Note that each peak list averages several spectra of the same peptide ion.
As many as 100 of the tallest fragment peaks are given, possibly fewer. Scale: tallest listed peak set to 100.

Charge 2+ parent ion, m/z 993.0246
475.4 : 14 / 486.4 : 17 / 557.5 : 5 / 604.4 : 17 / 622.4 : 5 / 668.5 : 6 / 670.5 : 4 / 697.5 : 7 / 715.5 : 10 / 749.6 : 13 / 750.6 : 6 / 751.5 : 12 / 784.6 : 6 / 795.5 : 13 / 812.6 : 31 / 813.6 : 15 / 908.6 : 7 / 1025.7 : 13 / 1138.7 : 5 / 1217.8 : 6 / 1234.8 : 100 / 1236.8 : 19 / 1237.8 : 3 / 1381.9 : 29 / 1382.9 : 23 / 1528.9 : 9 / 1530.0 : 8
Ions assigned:
y6	749.6
y10	1234.8
y11 +F	1381.9
y12 +F	1528.9
b5	604.4
b6 +F	751.5
b10	1236.8
y10-NH3	1217.8
y6 13C	750.6
b10 13C	1237.8
y11 13C	1382.9
y12 13C	1530.0
Best match: EPTEFFPIFQNLVIYK 90%
PTMs: none
Chemical formula: C98H141N19O25
Intensity explained: 61%

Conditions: Sample source (organism): Zea mays. How were the ions fragmented? By HCD. Fragment m/z values are accurate only to about 0.5.